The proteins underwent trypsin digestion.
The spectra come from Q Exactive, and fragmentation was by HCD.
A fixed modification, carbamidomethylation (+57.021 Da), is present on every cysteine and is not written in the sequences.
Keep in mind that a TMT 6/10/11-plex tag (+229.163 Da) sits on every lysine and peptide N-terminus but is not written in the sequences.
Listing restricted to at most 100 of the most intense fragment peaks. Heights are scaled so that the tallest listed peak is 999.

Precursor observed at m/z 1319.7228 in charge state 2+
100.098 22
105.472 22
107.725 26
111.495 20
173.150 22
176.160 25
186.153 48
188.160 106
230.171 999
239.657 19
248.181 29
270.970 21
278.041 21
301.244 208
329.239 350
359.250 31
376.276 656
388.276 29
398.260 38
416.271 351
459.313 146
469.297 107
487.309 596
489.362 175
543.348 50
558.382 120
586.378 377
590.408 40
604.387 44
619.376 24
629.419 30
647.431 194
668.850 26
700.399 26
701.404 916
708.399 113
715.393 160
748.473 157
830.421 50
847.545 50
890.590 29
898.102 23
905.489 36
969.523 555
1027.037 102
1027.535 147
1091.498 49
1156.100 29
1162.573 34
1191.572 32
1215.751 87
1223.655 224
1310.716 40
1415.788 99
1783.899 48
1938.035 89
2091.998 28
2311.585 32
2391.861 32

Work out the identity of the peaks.
- 376.276: y(1)
- 489.362: y(2)
- 590.408: y(3)
- 647.431: y(4)
- 748.473: y(5)
- 847.545: y(6)
- 1223.655: y(9)
- 905.489: y(13)^2+
- 1938.035: y(15)
- 969.523: y(15)^2+
- 1027.037: y(16)^2+
- 329.239: b(1)
- 416.271: b(2)
- 487.309: b(3)
- 586.378: b(4)
- 701.404: b(5)
- 1415.788: b(11)
- 708.399: b(11)^2+
- 359.250: y(1)-NH3
- 629.419: y(4)-H2O
- 398.260: b(2)-H2O
- 469.297: b(3)-H2O
- 301.244: a(1)
- 388.276: a(2)
- 459.313: a(3)
- 558.382: a(4)
- 1310.716: precursor-H2O^2+
- 543.348: internal GAGK
- 230.171: whole tag
- 1027.535: y(16)^2+ isotope

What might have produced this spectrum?
VSAVN(+0.98)GAGKGDSCEVTGTIK (99%)